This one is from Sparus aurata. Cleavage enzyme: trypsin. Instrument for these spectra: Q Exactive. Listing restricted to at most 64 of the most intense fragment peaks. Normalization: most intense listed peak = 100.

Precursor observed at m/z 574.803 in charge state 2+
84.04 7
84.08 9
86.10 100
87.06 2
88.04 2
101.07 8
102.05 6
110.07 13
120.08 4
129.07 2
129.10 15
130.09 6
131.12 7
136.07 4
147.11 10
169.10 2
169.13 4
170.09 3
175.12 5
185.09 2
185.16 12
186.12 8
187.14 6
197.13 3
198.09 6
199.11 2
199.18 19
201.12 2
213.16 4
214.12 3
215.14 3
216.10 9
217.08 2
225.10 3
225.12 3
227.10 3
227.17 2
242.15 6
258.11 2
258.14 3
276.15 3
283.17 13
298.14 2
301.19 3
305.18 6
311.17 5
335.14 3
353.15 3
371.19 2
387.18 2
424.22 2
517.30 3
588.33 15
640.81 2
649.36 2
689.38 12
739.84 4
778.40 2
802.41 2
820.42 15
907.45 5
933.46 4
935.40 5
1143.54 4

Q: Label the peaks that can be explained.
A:
ion	m/z
y1 +K	147.11
y3 +SA	305.18
y6 +PSV	588.33
y7 +T	689.38
y8 +M	820.42
b3 +GGT	216.10
y1-H2O	129.10
y1-NH3	130.09
y2-NH3	201.12
y8-H2O	802.41
b3-H2O	198.09
b4-H2O	311.17
a2	87.06
int(PS)	185.09
int(TI-CO)	187.14
int(TI-H2O)	197.13
int(TP)	199.11
int(TI)	215.14
int(VSA)	258.14
int(PSVS)	371.19
K-NH3 immonium	84.08
L/I immonium	86.10

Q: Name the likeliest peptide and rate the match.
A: GGTIMTPSVSAK
Certainty: 0.99
Next best: none

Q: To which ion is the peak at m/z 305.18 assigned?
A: Ion: y3. m/z: 305.18. Corresponds to the last 3 residues (SAK), charge 1+.